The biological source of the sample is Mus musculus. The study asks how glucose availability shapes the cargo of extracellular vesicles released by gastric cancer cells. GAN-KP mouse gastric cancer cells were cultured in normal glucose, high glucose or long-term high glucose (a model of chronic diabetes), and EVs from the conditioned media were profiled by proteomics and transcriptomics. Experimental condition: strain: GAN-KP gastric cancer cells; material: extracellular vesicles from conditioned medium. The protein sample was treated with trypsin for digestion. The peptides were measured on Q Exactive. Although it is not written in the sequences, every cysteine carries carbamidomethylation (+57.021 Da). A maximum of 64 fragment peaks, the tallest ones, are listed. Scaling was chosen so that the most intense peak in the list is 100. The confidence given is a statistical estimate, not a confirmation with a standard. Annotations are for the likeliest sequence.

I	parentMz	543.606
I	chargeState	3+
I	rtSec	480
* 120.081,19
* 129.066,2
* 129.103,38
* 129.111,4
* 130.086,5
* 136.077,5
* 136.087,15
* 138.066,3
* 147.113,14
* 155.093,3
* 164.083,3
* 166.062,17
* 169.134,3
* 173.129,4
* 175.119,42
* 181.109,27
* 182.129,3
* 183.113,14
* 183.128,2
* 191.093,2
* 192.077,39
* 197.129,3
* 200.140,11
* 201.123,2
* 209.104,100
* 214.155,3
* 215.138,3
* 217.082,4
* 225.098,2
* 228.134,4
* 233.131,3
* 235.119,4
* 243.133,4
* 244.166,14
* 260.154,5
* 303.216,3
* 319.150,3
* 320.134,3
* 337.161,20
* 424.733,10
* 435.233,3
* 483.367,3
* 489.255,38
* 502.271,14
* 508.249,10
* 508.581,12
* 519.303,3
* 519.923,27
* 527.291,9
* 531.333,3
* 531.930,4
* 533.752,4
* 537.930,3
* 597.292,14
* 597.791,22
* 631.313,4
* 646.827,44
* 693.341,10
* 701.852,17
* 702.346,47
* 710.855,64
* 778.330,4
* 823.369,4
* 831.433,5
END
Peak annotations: 175.12 = y1 +R | 519.30 = y4 +STR | 260.15 = y4^2 | 424.73 = y7^2 +SLE | 489.26 = y8^2 +E | 597.29 = y10^2 +TD | 646.83 = y11^2 +V | 710.86 = y12^2 +Q | 519.92 = y13^3 +H | 209.10 = b2 +AH | 337.16 = b3 +Q | 502.27 = y4-NH3 | 631.31 = y5-NH3 | 831.43 = y7-NH3 | 701.85 = y12-H2O^2 | 702.35 = y12-NH3^2 | 191.09 = b2-H2O | 319.15 = b3-H2O | 320.13 = b3-NH3 | 181.11 = a2 | 537.93 = precursor-NH3^3 | 173.13 = internal-VT-CO | 183.11 = internal-VT-H2O | 200.14 = internal-QV-CO | 201.12 = internal-VT | 215.14 = internal-LE-CO | 217.08 = internal-TD | 228.13 = internal-QV | 243.13 = internal-LE
Proposed sequence: AHQVTDESLESTRR (near certain)
Elemental formula: C65H109N23O26
Theoretical neutral mass: 1627.7914 Da
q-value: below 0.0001
Source protein: Synaptosomal-associated protein 23 (Snap23, O09044)
Location: 13-26
Taxon: Mus musculus
Observed mass: 1627.796 Da